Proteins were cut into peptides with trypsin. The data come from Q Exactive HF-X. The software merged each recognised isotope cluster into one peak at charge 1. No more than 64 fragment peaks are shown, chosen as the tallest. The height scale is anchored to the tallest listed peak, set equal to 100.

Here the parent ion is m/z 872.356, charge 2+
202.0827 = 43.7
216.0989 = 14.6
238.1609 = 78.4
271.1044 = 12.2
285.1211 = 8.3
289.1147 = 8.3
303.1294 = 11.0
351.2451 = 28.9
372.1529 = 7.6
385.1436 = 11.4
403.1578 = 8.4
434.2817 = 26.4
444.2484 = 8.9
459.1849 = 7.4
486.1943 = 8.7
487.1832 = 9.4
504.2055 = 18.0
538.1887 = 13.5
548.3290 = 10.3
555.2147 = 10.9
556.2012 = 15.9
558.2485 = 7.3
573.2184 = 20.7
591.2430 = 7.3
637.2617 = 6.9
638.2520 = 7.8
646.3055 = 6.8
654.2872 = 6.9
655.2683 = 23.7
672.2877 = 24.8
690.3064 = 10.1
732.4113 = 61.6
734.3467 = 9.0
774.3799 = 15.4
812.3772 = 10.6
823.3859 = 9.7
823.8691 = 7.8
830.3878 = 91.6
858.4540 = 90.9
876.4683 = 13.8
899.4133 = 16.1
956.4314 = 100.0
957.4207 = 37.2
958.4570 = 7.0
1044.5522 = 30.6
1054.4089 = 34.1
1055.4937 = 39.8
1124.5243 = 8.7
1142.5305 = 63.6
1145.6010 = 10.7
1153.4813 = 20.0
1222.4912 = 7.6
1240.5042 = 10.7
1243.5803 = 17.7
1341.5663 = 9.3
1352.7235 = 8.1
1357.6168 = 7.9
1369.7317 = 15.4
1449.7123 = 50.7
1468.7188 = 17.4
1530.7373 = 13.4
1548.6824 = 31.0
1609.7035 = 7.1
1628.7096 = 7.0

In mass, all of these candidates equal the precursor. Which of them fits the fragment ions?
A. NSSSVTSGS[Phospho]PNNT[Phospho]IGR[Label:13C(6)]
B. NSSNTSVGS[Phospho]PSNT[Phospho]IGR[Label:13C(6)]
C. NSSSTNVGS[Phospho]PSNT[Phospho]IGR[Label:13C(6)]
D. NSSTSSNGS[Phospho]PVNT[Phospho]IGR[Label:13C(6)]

NSSNTSVGS[Phospho]PSNT[Phospho]IGR[Label:13C(6)], candidate B. Looking at matched b and y ions, we get 5 for A, 14 for B, 10 for C and 5 for D.

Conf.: very strong
Peaks accounted for:
* 202.0827 = b2
* 216.0989 = int(NT)
* 238.1609 = y2
* 271.1044 = b3-H2O
* 285.1211 = int(SNT-H2O)
* 289.1147 = b3
* 303.1294 = int(SNT)
* 351.2451 = y3
* 385.1436 = b4-H2O
* 403.1578 = b4
* 434.2817 = y4-H3PO4
* 486.1943 = b5-H2O
* 487.1832 = b5-NH3
* 504.2055 = b5
* 548.3290 = y5-H3PO4
* 591.2430 = b6
* 646.3055 = y5
* 690.3064 = b7
* 732.4113 = y7-H3PO4
* 812.3772 = y7-H2O
* 830.3878 = y7
* 899.4133 = y8-H3PO4
* 956.4314 = y9-H3PO4
* 1054.4089 = y9
* 1055.4937 = y10-H3PO4
* 1142.5305 = y11-H3PO4
* 1153.4813 = y10
* 1222.4912 = y11-H2O
* 1240.5042 = y11
* 1243.5803 = y12-H3PO4
* 1341.5663 = y12
* 1357.6168 = y13-H3PO4